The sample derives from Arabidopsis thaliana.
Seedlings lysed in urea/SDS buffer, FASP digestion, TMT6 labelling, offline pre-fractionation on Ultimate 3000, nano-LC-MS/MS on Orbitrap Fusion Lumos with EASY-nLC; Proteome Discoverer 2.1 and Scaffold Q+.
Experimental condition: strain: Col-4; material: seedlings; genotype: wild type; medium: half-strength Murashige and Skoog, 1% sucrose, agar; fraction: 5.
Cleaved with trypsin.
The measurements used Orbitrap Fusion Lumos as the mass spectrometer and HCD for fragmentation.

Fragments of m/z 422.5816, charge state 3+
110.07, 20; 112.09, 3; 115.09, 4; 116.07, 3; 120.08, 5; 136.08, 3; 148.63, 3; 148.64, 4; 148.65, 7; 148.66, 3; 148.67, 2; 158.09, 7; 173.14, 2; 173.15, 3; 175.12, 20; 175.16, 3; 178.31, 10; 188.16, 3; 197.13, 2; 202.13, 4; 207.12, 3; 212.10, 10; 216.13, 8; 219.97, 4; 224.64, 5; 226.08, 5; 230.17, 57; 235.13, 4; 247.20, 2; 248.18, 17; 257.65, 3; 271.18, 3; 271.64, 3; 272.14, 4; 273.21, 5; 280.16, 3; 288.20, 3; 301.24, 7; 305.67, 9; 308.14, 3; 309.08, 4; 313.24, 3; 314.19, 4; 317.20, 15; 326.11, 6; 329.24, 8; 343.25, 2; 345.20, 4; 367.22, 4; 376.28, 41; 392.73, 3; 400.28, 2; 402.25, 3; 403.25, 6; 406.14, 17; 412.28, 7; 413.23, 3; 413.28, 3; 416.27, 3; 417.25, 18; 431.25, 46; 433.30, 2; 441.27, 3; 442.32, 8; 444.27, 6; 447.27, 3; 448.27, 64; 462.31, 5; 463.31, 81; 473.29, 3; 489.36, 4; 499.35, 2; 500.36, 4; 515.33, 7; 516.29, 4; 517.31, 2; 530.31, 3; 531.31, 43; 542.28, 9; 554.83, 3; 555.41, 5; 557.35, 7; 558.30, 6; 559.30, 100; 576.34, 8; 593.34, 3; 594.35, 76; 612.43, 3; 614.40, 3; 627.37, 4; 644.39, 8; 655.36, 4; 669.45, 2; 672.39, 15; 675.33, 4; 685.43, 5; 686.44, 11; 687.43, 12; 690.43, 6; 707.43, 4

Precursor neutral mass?
The m/z less the proton mass (1.00728), all multiplied by 3, is 1264.723 Da.

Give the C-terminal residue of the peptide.
K, lysine.

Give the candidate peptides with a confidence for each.
(tmt)-SNQIMSK(tmt) (99%)

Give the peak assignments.
376.28 y1+, 463.31 y2+, 594.35 y3+, 707.43 y4+, 317.20 b1+, 431.25 b2+, 559.30 b3+, 672.39 b4+, 576.34 y3-H2O+, 413.23 b2-H2O+, 542.28 b3-NH3+, 655.36 b4-NH3+, 403.25 a2+, 531.31 a3+, 644.39 a4+, 230.17 intact tag

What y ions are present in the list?
y1, y2, y3 and y4.

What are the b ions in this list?
b1, b2, b3 and b4.

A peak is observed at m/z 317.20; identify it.
What appears at m/z 317.20 is b1+, namely the first residue (S), charge 1+.